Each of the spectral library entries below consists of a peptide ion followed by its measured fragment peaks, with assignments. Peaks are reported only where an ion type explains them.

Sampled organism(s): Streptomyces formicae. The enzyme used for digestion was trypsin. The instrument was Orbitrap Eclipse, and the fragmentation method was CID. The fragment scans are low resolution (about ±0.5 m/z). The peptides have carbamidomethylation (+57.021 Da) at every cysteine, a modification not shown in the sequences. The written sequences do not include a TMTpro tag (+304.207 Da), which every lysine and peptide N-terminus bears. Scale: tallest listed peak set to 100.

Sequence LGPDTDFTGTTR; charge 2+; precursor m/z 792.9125
390.3/11 = a1
418.3/47 = b1
475.3/15 = b2
682.4/89 = y6
683.3/10 = y6 M+1
687.4/63 = b4
688.4/9 = b4 M+1
784.0/62 = parent-H2O++
898.5/78 = y8
899.5/12 = y8 M+1
903.5/82 = b6
904.5/9 = b6 M+1
1050.6/11 = b7
1110.4/34 = y10
1111.5/10 = y10 M+1
1151.6/10 = b8
1167.6/100 = y11
1168.6/16 = y11 M+1
1410.6/8 = b11
Estimated confidence: confident

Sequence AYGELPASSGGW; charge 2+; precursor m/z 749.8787
376.2/8 = b1
406.2/10 = y4
493.2/26 = y5
521.3/6 = b2-H2O
539.3/6 = b2
564.4/98 = y6
643.3/6 = y7-H2O
661.3/88 = y7
774.4/10 = y8
838.5/100 = b5
1006.5/23 = b7
1093.6/11 = b8
1180.7/5 = b9
Estimated confidence: confident

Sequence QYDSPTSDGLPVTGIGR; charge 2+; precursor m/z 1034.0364
402.3/2 = y4
433.3/11 = b1
503.3/4 = y5
596.4/6 = b2
682.4/2 = y7-NH3
699.4/32 = y7
700.5/2 = y7 M+1
711.4/67 = b3
712.3/5 = b3 M+1
798.4/16 = b4
812.5/3 = y8
869.6/89 = y9
870.5/9 = y9 M+1
984.6/6 = y10
996.6/5 = b6
1071.6/5 = y11
1083.5/3 = b7
1172.6/2 = y12
1180.5/4 = b8-H2O
1198.6/72 = b8
1199.6/7 = b8 M+1
1255.6/6 = b9
1269.7/23 = y13
1270.6/4 = y13 M+1
1338.8/7 = y14-H2O
1340.7/6 = a10
1350.7/2 = b10-H2O
1356.7/100 = y14
1357.7/16 = y14 M+1
1368.7/37 = b10
1369.8/4 = b10 M+1
1471.8/13 = y15
1472.8/3 = y15 M+1
1564.8/9 = b12
1634.8/19 = y16
1635.8/5 = y16 M+1
1665.9/2 = b13
1835.9/3 = b15
1892.9/3 = b16
Estimated confidence: confident